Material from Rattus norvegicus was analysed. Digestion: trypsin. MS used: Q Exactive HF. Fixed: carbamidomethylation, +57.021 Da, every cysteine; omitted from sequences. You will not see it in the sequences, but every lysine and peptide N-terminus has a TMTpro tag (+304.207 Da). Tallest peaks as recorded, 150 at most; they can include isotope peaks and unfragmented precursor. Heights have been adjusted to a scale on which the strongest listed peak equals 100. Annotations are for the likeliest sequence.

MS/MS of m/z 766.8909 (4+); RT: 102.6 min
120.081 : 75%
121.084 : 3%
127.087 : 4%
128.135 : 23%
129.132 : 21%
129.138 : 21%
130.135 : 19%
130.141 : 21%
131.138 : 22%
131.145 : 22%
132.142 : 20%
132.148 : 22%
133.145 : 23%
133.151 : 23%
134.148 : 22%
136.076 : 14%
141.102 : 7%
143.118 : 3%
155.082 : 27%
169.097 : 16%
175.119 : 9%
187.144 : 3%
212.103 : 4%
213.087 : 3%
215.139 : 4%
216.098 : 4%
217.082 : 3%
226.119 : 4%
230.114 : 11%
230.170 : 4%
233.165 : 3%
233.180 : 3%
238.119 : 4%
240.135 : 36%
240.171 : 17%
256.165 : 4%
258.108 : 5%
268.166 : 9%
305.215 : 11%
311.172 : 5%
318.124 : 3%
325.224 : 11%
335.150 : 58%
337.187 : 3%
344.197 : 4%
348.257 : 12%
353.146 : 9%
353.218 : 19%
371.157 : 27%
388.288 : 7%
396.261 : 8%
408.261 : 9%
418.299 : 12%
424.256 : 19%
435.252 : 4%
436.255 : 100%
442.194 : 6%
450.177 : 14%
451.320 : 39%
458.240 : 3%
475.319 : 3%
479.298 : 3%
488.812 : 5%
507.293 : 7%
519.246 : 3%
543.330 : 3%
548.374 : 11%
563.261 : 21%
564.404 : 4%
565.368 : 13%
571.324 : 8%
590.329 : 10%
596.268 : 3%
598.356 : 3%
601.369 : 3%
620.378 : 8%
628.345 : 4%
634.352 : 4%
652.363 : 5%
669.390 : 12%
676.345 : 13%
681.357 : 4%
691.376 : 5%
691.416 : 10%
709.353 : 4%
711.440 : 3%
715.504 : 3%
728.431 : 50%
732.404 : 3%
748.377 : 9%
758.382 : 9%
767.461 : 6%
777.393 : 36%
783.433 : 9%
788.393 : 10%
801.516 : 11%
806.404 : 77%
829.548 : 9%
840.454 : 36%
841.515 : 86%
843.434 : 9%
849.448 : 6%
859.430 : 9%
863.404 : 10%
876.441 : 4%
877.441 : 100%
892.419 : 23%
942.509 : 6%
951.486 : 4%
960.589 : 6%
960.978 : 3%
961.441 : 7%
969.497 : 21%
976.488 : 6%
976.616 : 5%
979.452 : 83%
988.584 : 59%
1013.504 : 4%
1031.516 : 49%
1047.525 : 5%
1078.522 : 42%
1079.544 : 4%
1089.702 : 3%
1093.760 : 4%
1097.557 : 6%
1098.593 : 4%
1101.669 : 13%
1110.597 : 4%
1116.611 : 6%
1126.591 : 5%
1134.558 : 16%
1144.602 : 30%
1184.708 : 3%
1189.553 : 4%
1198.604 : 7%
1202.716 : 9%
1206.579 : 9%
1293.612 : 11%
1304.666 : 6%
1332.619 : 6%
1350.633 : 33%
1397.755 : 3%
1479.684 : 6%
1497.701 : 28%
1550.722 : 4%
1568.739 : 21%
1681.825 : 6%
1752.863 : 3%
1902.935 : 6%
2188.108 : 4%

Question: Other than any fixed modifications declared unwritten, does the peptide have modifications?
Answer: No reportable modification.

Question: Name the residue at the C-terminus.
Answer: The residue is arginine (R).

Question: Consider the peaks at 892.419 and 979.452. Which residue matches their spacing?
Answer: The separation is 87.033, consistent with serine (S) at residue mass 87.032.

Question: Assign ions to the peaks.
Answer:
m/z 175.119: y1
m/z 335.150: y2
m/z 450.177: y3
m/z 563.261: y4
m/z 676.345: y5
m/z 777.393: y6
m/z 892.419: y7
m/z 979.452: y8
m/z 1078.522: y9
m/z 1206.579: y10
m/z 1293.612: y11
m/z 1350.633: y12
m/z 1497.701: y13
m/z 1568.739: y14
m/z 1681.825: y15
m/z 1752.863: y16
m/z 960.978: y18++
m/z 2188.108: y21
m/z 436.255: b1
m/z 590.329: b3
m/z 691.376: b4
m/z 806.404: b5
m/z 877.441: b6
m/z 1031.516: b8
m/z 1144.602: b9
m/z 318.124: y2-NH3
m/z 217.082: y3-NH3++
m/z 961.441: y8-H2O
m/z 1189.553: y10-NH3
m/z 1332.619: y12-H2O
m/z 1479.684: y13-H2O
m/z 1550.722: y14-H2O
m/z 1902.935: y18-H2O
m/z 788.393: b5-H2O
m/z 859.430: b6-H2O
m/z 1013.504: b8-H2O
m/z 1126.591: b9-H2O
m/z 408.261: a1
m/z 849.448: a6
m/z 1116.611: a9
m/z 127.087: internal PG-CO
m/z 141.102: internal AP-CO
m/z 155.082: internal PG
m/z 169.097: internal AP
m/z 187.144: internal TL-CO
m/z 215.139: internal TL
m/z 216.098: internal SQ
m/z 226.119: internal APG
m/z 240.135: internal PAA
m/z 256.165: internal AAL
m/z 268.166: internal PGI
m/z 353.218: internal IPAA
m/z 371.157: internal PGTD
m/z 424.256: internal PAALA
m/z 442.194: internal PGTDA
m/z 507.293: internal PGIPAA
m/z 571.324: internal PAALAF
m/z 120.081: immonium F
m/z 305.215: cleaved tag
m/z 128.135: reporter
m/z 129.132: reporter
m/z 129.138: reporter
m/z 130.135: reporter
m/z 130.141: reporter
m/z 131.138: reporter
m/z 131.145: reporter
m/z 132.142: reporter
m/z 132.148: reporter
m/z 133.145: reporter
m/z 133.151: reporter
m/z 134.148: reporter
m/z 121.084: immonium F isotope

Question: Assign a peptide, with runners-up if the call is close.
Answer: MPGTDAPGIPAALAFGSQVSDTLLDCR
Chance of being right: 0.99
Also possible: n/a

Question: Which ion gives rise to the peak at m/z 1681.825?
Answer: mz=1681.825; ion=y15; description=the last 15 residues (LAFGSQVSDTLLDCR), charge 1+

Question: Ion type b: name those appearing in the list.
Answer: b1, b3, b4, b5, b6, b8 and b9.